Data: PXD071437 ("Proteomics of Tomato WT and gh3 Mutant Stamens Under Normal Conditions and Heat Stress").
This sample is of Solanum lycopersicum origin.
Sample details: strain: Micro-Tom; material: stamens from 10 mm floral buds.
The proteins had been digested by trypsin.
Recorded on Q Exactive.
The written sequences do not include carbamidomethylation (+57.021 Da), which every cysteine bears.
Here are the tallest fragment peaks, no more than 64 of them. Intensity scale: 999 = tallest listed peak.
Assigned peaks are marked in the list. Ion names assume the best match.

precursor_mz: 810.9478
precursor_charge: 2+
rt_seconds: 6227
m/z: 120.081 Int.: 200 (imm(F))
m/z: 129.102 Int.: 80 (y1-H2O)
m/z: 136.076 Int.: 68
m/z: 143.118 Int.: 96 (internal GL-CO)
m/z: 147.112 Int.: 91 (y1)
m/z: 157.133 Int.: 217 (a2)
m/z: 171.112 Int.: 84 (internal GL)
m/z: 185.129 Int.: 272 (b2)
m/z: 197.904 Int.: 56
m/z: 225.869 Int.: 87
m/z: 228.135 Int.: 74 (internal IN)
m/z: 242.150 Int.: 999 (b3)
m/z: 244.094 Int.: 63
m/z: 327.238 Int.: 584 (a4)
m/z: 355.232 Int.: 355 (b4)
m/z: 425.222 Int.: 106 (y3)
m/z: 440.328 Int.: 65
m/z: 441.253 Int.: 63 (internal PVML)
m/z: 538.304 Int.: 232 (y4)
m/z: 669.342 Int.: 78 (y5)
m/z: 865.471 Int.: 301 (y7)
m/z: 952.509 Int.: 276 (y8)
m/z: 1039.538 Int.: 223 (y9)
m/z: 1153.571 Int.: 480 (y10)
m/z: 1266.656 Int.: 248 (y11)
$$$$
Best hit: LAGLINSSPVMLFMK
How sure: firm
Mods: none | Calculated mass: 1619.8779 Da | Intensity explained: 94% | Protein match: Thioredoxin domain-containing protein (LOC101246589, A0A3Q7F5W7) | Precursor neutral mass: 1619.881 Da | Order not fixed by the main ion series: L1-A2, P9-V10, F13-M14